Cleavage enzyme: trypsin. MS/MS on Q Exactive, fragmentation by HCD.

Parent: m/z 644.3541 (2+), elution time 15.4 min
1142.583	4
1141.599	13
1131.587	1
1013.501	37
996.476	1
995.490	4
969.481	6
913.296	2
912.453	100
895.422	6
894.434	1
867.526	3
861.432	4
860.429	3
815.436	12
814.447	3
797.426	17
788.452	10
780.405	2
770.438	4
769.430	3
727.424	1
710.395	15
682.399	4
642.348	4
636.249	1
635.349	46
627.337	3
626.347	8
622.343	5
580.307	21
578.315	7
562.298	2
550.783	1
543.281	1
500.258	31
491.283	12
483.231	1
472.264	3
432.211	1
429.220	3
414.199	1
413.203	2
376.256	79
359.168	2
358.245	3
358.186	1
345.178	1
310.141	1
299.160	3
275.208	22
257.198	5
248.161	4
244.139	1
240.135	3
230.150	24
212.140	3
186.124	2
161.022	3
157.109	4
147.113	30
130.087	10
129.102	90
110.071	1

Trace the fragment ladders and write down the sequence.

Since the precursor at m/z 644.3541 has charge 2+, its neutral mass is 1286.694 Da.

y ladder (C-terminus first), start = water + proton (19.018):
y1 147.113: +128.095 = K
y2 275.208: +128.095 = K
y3 376.256: +101.048 = T
y4 491.283: +115.027 = perhaps D
y5 578.315: +87.032 = S
y7 788.452: +210.137 = a gap that may be L/I + P (this step gives no order)
How far from the last y ion to MH+? 499.25 = a gap that this step does not resolve

Reading the b ions from the N-terminus, with a proton (1.007) as the start:
b2 244.139: +243.132 = a gap that may be D + K, or R + S (this step gives no order)
b3 358.186: +114.047 = N
b4 429.220: +71.034 = A
b5 500.258: +71.038 = A
b7 710.395: +210.137 = a gap that may be L/I + P (this step gives no order)
b8 797.426: +87.031 = S
b9 912.453: +115.027 = perhaps D
b10 1013.501: +101.048 = T
b11 1141.599: +128.098 = K
Remainder from the last b ion to MH+ minus water: 128.09 = K

Result: [gap 243.132]NAA[gap 210.137]S[gap 115.027]TKK, incomplete where a mass is shown.

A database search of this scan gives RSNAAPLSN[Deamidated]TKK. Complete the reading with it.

243.132 Da is RS, whose residues add up to 243.133.
210.137 Da is PL, whose residues add up to 210.137.
115.027 Da is N[Deamidated], whose residues add up to 115.027.
Peptide mass: 1286.694 Da (calculated).

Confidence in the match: 99%
Peak identities:
y1	147.113
y2	275.208
y3	376.256
y4	491.283
y5	578.315
y7	788.452
b2	244.139
b3	358.186
b4	429.220
b5	500.258
b6++	299.160
b7	710.395
b8	797.426
b9	912.453
b10	1013.501
b11	1141.599
y1-H2O	129.102
y1-NH3	130.087
y2-H2O	257.198
y3-H2O	358.245
y7-H2O	770.438
b5-NH3	483.231
b8-NH3	780.405
b9-NH3	895.422
b10-H2O	995.490
b10-NH3	996.476
b11-H2O++	562.298
a5	472.264
a7	682.399
a8	769.430
parent-H2O++	635.349
int(TK-H2O)	212.140
int(TK)	230.150
int(AAP)	240.135
int(N[Deamidated]TK)	345.178
int(PLSN[Deamidated])	413.203
int(SN[Deamidated]TK)	432.211
int(PLSN[Deamidated]TK)	642.348